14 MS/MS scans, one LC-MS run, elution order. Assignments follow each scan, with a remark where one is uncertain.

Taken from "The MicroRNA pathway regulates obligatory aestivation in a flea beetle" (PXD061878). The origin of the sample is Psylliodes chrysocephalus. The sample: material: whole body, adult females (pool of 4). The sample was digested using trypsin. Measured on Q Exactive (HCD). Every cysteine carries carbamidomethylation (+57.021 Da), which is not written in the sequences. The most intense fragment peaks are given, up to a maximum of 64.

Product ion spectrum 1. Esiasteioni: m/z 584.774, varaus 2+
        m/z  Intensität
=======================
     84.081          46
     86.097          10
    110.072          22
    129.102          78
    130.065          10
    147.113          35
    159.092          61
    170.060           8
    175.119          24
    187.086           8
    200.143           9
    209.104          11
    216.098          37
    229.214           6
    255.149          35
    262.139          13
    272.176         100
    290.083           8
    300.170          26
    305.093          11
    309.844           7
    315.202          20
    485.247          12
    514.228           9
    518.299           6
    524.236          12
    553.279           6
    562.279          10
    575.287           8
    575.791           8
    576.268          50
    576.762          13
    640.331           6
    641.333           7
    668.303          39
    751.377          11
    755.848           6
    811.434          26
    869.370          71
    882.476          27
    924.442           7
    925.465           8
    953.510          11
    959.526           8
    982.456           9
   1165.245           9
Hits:
1) WLSNPGHDDK: highly likely
Bond coverage: 6 of 9
Taxon: Psylliodes chrysocephalus
Order not fixed by the main ion series: S3-N4, P5-G6, H7-D8
Annotation:
* 84.081 = immonium K-NH3
* 86.097 = immonium L/I
* 110.072 = immonium H
* 129.102 = y1-H2O
* 147.113 = y1
* 159.092 = immonium W
* 262.139 = y2
* 272.176 = a2
* 300.170 = b2
* 514.228 = y4
* 668.303 = y6
* 869.370 = y8
* 982.456 = y9

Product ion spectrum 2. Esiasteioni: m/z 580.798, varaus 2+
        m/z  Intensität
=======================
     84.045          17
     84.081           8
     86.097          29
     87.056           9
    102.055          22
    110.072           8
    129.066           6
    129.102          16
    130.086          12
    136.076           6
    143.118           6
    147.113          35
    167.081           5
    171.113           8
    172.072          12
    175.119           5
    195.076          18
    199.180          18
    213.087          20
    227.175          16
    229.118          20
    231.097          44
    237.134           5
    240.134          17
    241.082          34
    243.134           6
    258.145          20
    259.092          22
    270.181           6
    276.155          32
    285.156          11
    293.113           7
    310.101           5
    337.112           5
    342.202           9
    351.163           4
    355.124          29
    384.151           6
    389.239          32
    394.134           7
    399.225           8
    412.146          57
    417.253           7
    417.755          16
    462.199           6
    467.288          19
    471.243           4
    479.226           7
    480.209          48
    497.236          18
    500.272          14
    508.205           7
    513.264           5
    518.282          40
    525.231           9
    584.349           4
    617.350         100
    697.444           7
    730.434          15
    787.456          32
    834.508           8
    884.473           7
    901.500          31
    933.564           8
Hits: unknown

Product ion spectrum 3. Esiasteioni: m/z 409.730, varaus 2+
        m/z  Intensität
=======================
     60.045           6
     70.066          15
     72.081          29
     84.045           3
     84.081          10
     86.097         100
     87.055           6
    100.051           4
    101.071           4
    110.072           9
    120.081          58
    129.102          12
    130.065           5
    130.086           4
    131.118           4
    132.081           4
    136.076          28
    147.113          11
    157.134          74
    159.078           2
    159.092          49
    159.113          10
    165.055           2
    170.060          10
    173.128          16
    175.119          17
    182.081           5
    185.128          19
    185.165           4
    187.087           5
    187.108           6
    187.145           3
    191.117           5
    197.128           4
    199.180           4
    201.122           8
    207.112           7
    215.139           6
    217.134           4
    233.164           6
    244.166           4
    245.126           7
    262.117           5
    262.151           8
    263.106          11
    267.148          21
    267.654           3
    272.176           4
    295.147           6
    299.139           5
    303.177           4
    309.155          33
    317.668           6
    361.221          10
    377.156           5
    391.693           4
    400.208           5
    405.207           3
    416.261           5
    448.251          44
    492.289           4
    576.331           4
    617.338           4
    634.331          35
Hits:
1) ALWSVSR: more likely than not
Annotation:
* 60.045 = immonium S
* 72.081 = immonium V
* 86.097 = immonium L/I
* 157.134 = a2
* 159.092 = immonium W
* 159.113 = int. SV-CO
* 175.119 = y1
* 185.128 = b2
* 187.108 = int. SV
* 245.126 = y2-NH3
* 262.151 = y2
* 309.155 = y5-NH3(2+)
* 317.668 = y5(2+)
* 361.221 = y3
* 448.251 = y4
* 634.331 = y5

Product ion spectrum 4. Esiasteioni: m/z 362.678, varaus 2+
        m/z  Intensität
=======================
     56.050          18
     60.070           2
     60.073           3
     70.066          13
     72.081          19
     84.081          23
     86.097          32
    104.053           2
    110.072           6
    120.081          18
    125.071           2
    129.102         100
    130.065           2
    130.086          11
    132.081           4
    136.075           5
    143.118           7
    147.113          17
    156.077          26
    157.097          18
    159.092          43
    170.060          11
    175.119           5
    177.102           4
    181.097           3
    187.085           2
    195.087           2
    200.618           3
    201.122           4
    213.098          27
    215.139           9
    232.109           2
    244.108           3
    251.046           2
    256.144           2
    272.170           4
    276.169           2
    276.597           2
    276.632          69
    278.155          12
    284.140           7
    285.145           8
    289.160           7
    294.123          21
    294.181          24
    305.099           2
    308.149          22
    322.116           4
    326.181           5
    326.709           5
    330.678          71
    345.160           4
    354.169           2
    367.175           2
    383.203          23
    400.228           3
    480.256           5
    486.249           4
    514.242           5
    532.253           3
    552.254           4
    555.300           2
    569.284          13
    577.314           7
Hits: not identified

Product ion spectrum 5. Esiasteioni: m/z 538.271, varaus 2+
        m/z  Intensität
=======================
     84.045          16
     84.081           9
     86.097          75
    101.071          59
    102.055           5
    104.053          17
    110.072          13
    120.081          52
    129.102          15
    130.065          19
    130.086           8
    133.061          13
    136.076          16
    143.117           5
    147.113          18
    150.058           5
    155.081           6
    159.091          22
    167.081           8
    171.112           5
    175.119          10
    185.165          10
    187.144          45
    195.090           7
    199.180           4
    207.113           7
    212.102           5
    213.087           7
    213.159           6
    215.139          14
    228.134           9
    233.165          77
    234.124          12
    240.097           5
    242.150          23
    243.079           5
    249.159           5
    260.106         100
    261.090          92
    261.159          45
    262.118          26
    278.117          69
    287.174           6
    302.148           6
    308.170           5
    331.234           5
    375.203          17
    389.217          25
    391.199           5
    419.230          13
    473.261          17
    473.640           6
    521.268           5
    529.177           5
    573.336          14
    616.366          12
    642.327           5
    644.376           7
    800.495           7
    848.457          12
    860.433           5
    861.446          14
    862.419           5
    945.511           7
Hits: no reliable match

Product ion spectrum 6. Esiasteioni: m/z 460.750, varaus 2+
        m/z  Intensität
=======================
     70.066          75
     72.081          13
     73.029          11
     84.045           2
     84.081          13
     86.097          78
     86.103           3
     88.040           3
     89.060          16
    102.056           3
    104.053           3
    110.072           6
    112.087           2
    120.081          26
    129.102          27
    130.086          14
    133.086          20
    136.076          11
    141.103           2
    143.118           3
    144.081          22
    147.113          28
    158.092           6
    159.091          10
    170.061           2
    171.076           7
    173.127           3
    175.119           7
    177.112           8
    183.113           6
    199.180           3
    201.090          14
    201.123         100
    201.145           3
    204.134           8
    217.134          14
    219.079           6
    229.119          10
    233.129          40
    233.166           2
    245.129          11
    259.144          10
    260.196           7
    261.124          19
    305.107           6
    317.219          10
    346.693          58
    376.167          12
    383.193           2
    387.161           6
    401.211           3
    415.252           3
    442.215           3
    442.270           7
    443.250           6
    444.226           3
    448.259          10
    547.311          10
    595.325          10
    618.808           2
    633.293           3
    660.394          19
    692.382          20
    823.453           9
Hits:
1) DLPFMIGK: highly likely
2) DLPFMLGK: less likely
The sequence fits with Ile and with Leu.
Bond coverage: 6 of 7
Order not fixed by the main ion series: D1-L2
Annotation for the leading candidate:
* 70.066 = immonium P
* 84.081 = immonium K-NH3
* 86.097 = immonium L/I
* 88.040 = a1
* 104.053 = immonium M
* 120.081 = immonium F
* 129.102 = y1-H2O
* 130.086 = y1-NH3
* 147.113 = y1
* 201.123 = a2
* 204.134 = y2
* 217.134 = int. PF-CO
* 229.119 = b2
* 245.129 = int. PF
* 317.219 = y3
* 346.693 = y6(2+)
* 376.167 = int. PFM
* 448.259 = y4
* 595.325 = y5
* 692.382 = y6

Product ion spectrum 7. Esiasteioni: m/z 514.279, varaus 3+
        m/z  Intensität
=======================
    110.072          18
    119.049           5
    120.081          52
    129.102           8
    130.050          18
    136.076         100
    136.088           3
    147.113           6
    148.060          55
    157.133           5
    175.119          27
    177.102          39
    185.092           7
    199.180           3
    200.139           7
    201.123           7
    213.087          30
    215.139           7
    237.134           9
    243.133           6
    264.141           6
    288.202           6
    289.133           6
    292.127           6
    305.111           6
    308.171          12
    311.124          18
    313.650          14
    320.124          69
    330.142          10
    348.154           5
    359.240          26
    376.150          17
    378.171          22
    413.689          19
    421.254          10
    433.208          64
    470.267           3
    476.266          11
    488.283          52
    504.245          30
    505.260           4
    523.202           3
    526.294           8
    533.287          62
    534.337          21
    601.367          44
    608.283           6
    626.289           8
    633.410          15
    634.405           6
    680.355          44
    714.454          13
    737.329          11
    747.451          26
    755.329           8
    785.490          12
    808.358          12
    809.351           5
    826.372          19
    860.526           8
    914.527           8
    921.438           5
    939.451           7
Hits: no confident match
A peptide near this m/z would explain some peaks: VHAILVNIFGGIMR (3+), giving y1 175.119, b2 237.134, b3 308.171, b4 421.254, y4 476.266, y5 533.287, b5 534.337, b6 633.410, y6 680.355, b7 747.451

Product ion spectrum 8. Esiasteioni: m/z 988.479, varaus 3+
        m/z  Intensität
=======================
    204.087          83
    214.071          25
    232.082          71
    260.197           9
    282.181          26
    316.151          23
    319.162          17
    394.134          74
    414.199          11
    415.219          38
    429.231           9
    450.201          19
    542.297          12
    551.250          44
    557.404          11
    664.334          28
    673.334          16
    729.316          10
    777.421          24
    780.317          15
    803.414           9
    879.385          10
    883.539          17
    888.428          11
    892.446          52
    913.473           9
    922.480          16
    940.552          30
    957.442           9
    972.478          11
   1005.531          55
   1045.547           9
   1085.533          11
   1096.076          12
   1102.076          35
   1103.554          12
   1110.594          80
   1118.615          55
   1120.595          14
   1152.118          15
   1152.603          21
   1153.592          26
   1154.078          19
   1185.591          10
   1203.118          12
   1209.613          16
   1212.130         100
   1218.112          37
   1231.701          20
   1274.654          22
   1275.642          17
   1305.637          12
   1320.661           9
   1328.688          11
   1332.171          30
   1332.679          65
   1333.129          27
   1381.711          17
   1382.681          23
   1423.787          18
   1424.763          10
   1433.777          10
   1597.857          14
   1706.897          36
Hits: none found

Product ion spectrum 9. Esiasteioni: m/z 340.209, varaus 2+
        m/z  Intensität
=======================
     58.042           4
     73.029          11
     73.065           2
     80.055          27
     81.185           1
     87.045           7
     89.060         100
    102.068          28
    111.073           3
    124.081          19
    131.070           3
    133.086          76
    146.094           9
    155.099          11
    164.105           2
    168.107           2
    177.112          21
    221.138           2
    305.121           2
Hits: no reliable match

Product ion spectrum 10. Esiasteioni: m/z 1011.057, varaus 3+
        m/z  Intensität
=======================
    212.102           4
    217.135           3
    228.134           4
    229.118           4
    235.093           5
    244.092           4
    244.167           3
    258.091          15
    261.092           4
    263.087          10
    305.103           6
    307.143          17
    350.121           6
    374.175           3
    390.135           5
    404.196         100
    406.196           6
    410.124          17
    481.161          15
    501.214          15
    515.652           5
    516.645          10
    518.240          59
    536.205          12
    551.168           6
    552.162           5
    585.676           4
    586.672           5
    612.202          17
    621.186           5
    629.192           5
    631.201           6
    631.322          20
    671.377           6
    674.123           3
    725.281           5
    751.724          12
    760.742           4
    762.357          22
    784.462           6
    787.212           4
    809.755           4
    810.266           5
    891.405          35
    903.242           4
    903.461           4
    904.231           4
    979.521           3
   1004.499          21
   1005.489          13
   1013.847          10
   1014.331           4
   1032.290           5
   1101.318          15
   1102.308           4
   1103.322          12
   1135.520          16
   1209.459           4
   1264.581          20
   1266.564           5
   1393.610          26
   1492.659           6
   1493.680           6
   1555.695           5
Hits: unidentified

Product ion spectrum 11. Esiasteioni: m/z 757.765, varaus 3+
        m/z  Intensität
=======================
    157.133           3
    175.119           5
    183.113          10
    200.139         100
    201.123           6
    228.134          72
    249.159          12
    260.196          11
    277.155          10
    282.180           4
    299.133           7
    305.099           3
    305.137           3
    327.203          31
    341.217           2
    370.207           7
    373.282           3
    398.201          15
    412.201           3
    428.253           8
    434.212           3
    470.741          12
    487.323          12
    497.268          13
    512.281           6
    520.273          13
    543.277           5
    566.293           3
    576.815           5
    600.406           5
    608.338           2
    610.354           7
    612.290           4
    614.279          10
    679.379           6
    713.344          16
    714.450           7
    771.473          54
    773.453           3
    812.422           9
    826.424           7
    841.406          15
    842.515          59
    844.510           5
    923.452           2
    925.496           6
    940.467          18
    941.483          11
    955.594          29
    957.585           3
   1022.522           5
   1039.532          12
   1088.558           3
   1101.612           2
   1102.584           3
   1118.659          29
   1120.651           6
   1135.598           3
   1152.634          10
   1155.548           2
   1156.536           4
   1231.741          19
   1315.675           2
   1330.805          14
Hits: not identified

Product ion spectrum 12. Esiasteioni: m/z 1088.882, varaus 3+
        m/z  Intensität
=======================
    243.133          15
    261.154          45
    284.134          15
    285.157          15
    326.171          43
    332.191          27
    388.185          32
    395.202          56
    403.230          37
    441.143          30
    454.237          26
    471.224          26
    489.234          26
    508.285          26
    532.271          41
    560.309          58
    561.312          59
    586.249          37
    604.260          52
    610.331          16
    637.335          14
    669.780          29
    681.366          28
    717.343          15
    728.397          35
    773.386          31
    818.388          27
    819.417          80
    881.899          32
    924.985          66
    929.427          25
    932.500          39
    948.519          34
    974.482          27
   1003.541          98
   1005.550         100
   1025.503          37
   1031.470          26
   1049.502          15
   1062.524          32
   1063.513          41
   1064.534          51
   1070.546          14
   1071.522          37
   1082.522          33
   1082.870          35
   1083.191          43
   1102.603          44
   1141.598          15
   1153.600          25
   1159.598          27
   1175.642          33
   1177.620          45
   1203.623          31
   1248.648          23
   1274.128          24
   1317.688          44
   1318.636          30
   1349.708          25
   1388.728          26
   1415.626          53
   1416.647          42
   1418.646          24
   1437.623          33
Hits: no confident match
A peptide near this m/z would explain some peaks: IPIIGLGTFQATNESELETALNEALEIGYR (3+), giving y3 395.202, y4 508.285, y5 637.335, y9 1064.534, y10 1177.620, y12 1349.708

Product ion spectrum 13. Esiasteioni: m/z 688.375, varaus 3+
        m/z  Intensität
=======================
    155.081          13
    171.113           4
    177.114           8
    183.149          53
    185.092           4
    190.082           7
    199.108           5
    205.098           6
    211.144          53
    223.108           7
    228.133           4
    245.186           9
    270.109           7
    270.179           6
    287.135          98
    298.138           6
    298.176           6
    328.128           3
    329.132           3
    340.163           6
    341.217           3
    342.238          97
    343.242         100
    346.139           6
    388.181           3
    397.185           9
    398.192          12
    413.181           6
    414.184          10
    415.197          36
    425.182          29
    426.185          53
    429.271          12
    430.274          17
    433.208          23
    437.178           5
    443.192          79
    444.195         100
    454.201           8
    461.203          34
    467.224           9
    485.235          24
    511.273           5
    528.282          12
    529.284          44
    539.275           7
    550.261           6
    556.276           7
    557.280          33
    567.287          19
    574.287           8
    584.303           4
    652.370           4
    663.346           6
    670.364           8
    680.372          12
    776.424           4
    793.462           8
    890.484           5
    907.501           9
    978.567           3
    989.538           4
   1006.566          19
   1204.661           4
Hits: no confident match

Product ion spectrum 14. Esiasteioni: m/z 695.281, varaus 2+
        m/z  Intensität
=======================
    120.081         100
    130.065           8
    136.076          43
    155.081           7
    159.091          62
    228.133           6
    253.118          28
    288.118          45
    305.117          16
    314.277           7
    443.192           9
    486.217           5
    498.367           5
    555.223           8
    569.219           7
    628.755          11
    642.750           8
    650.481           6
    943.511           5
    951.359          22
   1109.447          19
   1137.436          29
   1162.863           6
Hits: no peptide assigned